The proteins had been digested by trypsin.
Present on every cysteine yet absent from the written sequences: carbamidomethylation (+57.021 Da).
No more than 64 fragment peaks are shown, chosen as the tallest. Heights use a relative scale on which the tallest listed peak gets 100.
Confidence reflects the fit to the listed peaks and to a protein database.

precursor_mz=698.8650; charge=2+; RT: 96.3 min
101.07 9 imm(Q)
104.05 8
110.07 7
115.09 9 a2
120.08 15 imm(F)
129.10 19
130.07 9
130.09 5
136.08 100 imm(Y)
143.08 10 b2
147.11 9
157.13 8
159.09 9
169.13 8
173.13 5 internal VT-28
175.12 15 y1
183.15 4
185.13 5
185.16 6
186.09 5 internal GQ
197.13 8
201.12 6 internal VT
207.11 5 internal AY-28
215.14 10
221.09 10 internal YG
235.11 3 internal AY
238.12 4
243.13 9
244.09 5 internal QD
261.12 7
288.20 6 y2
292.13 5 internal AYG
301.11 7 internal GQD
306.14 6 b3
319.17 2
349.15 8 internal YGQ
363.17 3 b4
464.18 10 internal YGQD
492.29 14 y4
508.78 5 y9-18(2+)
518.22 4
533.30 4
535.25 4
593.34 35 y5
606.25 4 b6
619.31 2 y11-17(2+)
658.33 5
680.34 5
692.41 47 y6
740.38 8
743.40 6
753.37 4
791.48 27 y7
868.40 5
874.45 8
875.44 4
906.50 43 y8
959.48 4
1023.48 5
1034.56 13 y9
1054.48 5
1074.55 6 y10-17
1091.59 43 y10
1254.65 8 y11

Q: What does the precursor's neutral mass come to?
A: That works out to 1395.715 Da: (m/z − 1.00728) × 2.

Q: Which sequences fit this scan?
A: AAYGQDVVTGFLR, 0.99

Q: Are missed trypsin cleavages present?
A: Count: 0.

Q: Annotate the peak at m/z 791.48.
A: The peak at m/z 791.48 is assigned to y7, which represents the last 7 residues (VVTGFLR), charge 1+.

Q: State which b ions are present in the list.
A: b2, b3, b4 and b6.